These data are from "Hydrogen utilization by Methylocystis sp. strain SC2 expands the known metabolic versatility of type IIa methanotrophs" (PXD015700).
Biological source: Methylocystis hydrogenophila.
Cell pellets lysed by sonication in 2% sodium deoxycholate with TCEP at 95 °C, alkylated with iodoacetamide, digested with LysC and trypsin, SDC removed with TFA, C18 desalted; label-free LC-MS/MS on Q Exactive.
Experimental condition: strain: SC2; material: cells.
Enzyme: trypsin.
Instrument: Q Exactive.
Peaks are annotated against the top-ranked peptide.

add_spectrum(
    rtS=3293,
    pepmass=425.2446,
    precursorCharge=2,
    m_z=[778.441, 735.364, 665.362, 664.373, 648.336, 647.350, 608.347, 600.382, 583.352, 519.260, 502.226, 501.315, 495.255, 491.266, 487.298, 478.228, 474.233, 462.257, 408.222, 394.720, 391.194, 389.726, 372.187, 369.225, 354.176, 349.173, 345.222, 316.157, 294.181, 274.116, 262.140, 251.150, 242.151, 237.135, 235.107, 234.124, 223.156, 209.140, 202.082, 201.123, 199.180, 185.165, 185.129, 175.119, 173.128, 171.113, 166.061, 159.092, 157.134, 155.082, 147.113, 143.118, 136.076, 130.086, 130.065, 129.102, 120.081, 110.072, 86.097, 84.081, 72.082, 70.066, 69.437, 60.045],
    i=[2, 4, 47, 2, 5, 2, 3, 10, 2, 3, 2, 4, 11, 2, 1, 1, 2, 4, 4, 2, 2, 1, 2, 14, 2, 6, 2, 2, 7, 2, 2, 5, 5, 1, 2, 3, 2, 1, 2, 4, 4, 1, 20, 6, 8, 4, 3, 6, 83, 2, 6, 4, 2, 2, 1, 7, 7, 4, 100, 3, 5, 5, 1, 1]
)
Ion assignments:
60.045 immonium S
84.081 immonium K-17
86.097 immonium L/I
120.081 immonium F
129.102 y_1-18
130.086 y_1-17
143.118 internal LG-28
147.113 y_1
157.134 a_2
171.113 internal LG
173.128 internal LS-28
185.129 b_2
201.123 internal LS
202.082 internal SN
242.151 b_3
294.181 y_2
372.187 internal GLSN
389.726 y_7(2+)
391.194 y_3-17
408.222 y_3
478.228 y_4-17
495.255 y_4
608.347 y_5
647.350 y_6-18
648.336 y_6-17
665.362 y_6
778.441 y_7
Proposed sequence: ALGLSNFK
Chance of being right: 0.99
Modifications: none; Molecular formula: C39H64N10O11; Mass error: -1.1 ppm; Share of listed intensity explained: 73%; Cleavages seen: 7 of 7; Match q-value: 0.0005; Measured neutral mass: 848.475 Da